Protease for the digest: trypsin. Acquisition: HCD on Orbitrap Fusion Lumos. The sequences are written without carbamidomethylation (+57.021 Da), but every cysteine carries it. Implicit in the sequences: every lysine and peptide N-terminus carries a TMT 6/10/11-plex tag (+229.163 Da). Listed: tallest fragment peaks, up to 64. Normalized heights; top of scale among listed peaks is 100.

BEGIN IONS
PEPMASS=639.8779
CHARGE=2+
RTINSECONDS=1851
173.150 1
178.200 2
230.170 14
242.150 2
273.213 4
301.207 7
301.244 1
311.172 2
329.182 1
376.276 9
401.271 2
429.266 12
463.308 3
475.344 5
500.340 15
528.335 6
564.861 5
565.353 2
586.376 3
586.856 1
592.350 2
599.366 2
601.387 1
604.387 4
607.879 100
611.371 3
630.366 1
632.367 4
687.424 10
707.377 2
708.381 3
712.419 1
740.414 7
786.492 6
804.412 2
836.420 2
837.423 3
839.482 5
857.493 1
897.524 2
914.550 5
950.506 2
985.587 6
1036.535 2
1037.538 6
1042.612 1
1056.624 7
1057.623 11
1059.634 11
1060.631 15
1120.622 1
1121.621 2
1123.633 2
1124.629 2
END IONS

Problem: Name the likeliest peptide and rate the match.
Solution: AQVM[+15.9949]EVK (prob. 99%)

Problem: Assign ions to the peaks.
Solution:
mz,ion
376.276,y1
475.344,y2
604.387,y3
301.207,b1
429.266,b2
528.335,b3
804.412,b5
586.376,y3-H2O
687.424,y4-CH4SO
786.492,y5-CH4SO
914.550,y6-CH4SO
611.371,b4-CH4SO
740.414,b5-CH4SO
839.482,b6-CH4SO
273.213,a1
401.271,a2
500.340,a3
607.879,precursor-CH4SO++
230.170,cleaved tag

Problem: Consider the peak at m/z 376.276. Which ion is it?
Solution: The peak at m/z 376.276 belongs to y1, i.e. the last residue (K), charge 1+.

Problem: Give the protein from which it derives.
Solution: Eukaryotic translation initiation factor 5B (Eif5b, Q05D44), residues 854 to 860.